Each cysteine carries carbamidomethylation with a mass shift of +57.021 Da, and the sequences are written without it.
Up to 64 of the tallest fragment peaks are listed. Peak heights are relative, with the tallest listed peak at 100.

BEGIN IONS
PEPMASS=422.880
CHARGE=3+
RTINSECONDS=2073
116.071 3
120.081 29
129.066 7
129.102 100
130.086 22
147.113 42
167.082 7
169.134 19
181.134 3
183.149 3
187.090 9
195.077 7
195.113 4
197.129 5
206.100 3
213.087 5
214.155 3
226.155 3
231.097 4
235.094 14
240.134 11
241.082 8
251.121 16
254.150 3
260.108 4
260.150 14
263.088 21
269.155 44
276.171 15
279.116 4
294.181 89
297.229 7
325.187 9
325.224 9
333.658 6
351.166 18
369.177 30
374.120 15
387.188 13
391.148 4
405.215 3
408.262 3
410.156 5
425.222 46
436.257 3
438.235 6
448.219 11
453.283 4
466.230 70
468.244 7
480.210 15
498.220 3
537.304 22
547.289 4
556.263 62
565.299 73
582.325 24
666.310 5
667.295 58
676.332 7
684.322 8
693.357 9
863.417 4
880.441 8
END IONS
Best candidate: EEKPVQMMFK (confidence 99%)
Elemental formula: C56H91N13O16S2 | Share of listed intensity explained: 74% | From protein: Serpin B6 (SERPINB6, P35237) | Protein positions: 193-202 | Protein's organism: Homo sapiens | Measured neutral mass: 1265.618 Da
Peak assignments: imm F (120.081) | y1-H2O (129.102) | y1-NH3 (130.086) | y1 (147.113) | internal PV-CO (169.134) | internal PV (197.129) | internal KP (226.155) | a2 (231.097) | internal MM-CO (235.094) | b2-H2O (241.082) | internal MF-CO (251.121) | internal QM (260.108) | internal MM (263.088) | y2-H2O (276.171) | internal MF (279.116) | y2 (294.181) | internal PVQ (325.187) | internal KPV (325.224) | b3-H2O (369.177) | b3 (387.188) | internal QMM (391.148) | internal MMF (410.156) | y3 (425.222) | internal KPVQ (453.283) | b4-H2O (466.230) | y4 (556.263) | b5-H2O (565.299) | y5-NH3 (667.295) | y5 (684.322) | b6-H2O (693.357) | y7-NH3 (863.417) | y7 (880.441)

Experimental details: Sample organism: Homo sapiens. Precursors were fragmented using HCD.